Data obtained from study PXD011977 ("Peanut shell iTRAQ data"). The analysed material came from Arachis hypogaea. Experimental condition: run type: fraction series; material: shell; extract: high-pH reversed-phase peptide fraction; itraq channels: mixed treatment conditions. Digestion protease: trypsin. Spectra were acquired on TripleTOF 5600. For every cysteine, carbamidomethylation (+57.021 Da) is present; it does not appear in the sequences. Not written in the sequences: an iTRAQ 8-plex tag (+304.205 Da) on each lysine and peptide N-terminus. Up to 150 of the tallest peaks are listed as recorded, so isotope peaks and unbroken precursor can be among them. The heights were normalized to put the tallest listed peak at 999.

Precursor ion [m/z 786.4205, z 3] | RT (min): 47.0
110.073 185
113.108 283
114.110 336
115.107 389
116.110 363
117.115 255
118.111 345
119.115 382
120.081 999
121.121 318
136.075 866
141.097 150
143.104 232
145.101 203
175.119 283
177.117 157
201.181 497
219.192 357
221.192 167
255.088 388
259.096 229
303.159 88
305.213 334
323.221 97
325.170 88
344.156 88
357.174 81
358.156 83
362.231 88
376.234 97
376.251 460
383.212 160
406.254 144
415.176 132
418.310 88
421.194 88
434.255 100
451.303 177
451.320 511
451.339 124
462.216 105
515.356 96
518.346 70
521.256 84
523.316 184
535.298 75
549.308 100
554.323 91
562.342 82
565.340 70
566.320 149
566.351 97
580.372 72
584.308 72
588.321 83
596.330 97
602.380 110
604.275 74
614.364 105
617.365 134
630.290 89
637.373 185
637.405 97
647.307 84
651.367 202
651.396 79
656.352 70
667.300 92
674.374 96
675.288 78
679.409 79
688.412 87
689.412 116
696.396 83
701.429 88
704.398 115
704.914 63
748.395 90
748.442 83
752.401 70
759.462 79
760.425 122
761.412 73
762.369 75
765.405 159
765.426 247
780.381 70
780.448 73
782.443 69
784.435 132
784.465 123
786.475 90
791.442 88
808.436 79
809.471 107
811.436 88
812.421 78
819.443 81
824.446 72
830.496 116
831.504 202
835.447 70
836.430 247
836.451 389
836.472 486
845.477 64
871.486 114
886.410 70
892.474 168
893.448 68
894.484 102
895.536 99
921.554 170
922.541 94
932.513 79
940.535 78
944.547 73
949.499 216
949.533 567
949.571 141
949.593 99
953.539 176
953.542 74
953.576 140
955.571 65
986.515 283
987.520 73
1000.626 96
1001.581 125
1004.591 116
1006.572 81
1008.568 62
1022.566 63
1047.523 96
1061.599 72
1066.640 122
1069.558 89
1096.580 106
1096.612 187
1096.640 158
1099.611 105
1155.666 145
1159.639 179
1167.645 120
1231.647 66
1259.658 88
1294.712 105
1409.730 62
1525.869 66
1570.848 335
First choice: AFQNAIFYLNSFADK
Confidence: 0.90
PTMs: only the fixed ones | Explained intensity: 34%
Labelled peaks: reporter (113.108), reporter (114.110), reporter (115.107), reporter (116.110), reporter (117.115), reporter (118.111), reporter (119.115), reporter (121.121), Y immonium (136.075), whole tag (305.213), b1 (376.251), y1 (451.320), b2 (523.316), y2-NH3 (549.308), y2 (566.351), y3 (637.373), b3 (651.367), b4-NH3 (748.395), y10-H2O++ (752.401), y10++ (761.412), b4 (765.426), y4 (784.465), b5-NH3 (819.443), b5 (836.451), y5 (871.486), a6 (921.554), b6-NH3 (932.513), b6 (949.533), b7 (1096.612), b8 (1259.658)